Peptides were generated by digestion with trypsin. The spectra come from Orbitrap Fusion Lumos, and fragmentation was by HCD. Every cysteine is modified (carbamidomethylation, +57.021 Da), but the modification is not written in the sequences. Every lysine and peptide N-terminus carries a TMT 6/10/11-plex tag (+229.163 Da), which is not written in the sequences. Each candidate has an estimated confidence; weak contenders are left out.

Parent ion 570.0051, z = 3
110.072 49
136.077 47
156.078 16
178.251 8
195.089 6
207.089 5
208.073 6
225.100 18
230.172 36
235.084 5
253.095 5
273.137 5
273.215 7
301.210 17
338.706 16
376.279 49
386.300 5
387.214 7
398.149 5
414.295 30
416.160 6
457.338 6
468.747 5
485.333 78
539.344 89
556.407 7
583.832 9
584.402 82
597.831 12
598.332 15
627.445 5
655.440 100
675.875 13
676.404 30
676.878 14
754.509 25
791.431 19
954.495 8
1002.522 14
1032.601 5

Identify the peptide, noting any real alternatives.
1. ALAVAVYN[Deamidated]HYK (99%)

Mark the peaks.
immonium H: 110.072
immonium Y: 136.077
int. N[Deamidated]H-28: 225.100
cleaved tag: 230.172
int. N[Deamidated]H: 253.095
a1: 273.215
b1: 301.210
y3^2+: 338.706
y1: 376.279
a2: 386.300
b2: 414.295
int. YN[Deamidated]H: 416.160
a3: 457.338
b3: 485.333
y2: 539.344
a4: 556.407
b4: 584.402
a5: 627.445
b5: 655.440
y3: 676.404
b6: 754.509
y4: 791.431
y5: 954.495
b8: 1032.601

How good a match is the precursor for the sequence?
Theory gives m/z 569.9993; the error is then +10.1 ppm.